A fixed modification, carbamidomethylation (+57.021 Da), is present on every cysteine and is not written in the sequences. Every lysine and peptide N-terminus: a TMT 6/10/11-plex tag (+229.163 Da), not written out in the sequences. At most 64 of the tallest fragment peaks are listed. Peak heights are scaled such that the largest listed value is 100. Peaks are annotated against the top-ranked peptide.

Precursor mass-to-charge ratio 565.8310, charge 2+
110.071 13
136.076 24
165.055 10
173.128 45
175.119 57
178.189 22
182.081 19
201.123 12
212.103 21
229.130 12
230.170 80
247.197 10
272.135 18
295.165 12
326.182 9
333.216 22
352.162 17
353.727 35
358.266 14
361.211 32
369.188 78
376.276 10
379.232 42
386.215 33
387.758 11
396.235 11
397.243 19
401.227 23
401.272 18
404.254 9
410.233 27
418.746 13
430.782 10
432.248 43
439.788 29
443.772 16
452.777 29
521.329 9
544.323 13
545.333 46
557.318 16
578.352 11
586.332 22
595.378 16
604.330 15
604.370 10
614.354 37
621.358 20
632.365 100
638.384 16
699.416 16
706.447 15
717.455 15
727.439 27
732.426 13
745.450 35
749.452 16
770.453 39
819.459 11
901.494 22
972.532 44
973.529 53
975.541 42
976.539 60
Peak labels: 175.119 y1 +R, 386.215 y3 +PN, 586.332 y5 +SI, 699.416 y6 +I, 770.453 y7 +A, 361.211 b1 +M, 432.248 b2 +A, 545.333 b3 +I, 632.365 b4 +S, 745.450 b5 +I, 272.135 y2-NH3, 369.188 y3-NH3, 614.354 b4-H2O, 727.439 b5-H2O, 333.216 a1, 404.254 a2, 604.370 a4, 717.455 a5, 557.318 p-NH3²⁺, 230.170 intact tag
Hits:
  MAISIPNR (confidence 99%)
Calculated monoisotopic mass: 1129.6481 Da
Intensity explained: 45%
Bond coverage: 6 of 7
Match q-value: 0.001
From protein: Metalloreductase STEAP4 (STEAP4, Q687X5)
Measured neutral mass: 1129.647 Da

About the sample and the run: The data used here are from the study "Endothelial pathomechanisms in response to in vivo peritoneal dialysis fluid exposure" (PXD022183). The specimen is from Homo sapiens. The proteins had been digested by trypsin. Mass spectrometer Q Exactive, fragmentation HCD.